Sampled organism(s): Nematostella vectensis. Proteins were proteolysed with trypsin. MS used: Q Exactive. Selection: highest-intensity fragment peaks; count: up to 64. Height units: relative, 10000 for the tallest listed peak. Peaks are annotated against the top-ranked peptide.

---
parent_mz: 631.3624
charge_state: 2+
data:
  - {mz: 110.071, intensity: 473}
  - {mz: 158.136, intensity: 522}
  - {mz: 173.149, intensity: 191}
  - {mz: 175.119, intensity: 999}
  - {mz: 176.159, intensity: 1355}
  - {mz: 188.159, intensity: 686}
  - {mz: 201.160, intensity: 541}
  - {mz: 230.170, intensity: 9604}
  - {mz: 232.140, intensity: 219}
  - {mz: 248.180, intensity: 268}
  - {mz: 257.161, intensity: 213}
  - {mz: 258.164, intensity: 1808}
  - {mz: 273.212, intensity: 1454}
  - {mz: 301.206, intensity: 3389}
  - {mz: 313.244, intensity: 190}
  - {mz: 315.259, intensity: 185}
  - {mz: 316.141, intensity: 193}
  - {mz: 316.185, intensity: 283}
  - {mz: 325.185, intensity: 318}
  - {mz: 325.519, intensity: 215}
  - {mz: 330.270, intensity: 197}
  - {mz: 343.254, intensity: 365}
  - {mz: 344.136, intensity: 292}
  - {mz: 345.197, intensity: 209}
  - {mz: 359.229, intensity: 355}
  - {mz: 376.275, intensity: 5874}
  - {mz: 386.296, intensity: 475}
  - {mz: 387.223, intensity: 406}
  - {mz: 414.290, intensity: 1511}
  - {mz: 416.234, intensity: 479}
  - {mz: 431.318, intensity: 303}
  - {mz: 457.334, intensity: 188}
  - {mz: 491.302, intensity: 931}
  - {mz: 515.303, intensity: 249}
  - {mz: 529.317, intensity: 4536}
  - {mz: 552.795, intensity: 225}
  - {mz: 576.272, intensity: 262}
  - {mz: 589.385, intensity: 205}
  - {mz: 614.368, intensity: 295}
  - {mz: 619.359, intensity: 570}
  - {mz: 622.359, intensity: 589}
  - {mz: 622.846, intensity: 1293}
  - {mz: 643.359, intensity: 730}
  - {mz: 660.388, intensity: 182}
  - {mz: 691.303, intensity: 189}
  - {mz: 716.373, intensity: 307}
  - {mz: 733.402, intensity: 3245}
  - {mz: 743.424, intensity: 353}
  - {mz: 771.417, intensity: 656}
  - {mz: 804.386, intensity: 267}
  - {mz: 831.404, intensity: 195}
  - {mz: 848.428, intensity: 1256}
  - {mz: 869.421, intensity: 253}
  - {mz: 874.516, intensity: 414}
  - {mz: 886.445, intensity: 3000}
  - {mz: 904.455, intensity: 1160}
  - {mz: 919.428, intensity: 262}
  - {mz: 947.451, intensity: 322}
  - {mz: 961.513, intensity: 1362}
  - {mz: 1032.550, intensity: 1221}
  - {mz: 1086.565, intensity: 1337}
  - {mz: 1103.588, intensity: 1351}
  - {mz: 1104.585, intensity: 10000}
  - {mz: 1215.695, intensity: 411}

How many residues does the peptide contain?
The peptide has 7 residues.

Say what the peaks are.
230.170 [intact tag] | 273.212 [a1] | 301.206 [b1] | 376.275 [y1] | 386.296 [a2] | 414.290 [b2] | 491.302 [y2] | 529.317 [b3] | 619.359 [y3] | 622.359 [p-18^2] | 622.846 [p-17^2] | 643.359 [b4] | 716.373 [y4-17] | 733.402 [y4] | 743.424 [a5] | 771.417 [b5] | 831.404 [y5-17] | 848.428 [y5] | 869.421 [b6-17] | 886.445 [b6] | 961.513 [y6]

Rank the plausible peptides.
[+229.1629]-ALDNQDK[+229.1629]
Chance of being right: 99%

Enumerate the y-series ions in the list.
y1, y2, y3, y4, y5 and y6.

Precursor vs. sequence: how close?
That is an error of +1.8 ppm, since the calculated m/z is 631.3613.

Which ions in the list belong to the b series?
b1, b2, b3, b4, b5 and b6.